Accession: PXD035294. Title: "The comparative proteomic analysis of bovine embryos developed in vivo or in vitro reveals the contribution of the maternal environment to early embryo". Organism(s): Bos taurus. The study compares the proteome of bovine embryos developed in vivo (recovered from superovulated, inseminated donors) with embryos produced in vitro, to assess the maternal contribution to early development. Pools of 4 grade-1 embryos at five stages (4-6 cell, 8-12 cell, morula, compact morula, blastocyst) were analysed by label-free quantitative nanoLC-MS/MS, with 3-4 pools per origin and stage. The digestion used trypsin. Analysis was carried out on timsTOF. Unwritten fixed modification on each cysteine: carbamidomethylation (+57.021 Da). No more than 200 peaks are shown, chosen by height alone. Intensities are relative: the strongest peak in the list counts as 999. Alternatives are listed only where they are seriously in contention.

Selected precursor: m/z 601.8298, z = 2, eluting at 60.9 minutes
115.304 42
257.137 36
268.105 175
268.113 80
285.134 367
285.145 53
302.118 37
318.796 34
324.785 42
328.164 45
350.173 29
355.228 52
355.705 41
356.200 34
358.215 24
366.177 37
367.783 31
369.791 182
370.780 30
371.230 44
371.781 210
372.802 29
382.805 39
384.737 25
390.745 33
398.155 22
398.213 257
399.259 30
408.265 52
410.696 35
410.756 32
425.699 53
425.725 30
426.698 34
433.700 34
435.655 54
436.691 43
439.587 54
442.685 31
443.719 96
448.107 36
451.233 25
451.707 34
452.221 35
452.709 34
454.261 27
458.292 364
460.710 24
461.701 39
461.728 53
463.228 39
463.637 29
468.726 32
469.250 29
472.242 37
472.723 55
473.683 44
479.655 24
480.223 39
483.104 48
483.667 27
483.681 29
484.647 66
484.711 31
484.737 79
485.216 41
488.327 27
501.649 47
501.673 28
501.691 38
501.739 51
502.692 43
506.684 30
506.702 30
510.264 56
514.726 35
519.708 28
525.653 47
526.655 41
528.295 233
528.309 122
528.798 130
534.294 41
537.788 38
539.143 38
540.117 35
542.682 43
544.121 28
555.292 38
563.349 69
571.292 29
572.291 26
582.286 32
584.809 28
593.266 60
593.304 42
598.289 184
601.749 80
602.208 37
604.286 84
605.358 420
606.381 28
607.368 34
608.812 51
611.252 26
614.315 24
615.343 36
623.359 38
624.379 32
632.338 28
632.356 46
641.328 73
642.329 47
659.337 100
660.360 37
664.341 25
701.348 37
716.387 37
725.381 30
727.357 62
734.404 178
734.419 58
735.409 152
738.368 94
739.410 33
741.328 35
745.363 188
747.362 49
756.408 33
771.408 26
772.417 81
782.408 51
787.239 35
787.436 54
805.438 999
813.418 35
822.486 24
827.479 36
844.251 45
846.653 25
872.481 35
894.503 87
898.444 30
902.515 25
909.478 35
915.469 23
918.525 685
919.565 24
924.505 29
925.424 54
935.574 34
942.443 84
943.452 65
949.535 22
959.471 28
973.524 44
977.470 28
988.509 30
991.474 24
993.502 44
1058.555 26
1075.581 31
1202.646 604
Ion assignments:
y4+	458.292
y5+	605.358
y6+	734.404
y7+	805.438
y8+	918.525
y9++	528.295
b2+	285.134
b3+	398.213
b4+	469.250
b5+	598.289
b6+	745.363
b8++	472.242
y6-H2O+	716.387
y7-H2O+	787.436
b4-H2O+	451.233
b6-H2O+	727.357
b8-H2O++	463.228
a2+	257.137
precursor-NH3++	593.304
precursor+	1202.646
y9++ isotope	528.798
y6+ isotope	735.409
Best candidate: FHIAEFPTLK
Est. probability: 99%
PTMs: none; Calculated mass: 1201.6495 Da; Precursor mass error: -3.7 ppm; Bonds covered: 7 of 9; From protein: Protein disulfide-isomerase A5 (PDIA5, Q2KIL5); Protein's organism: Bos taurus; Observed mass: 1201.645 Da; Residues the ladder does not order: P7-T8, L9-K10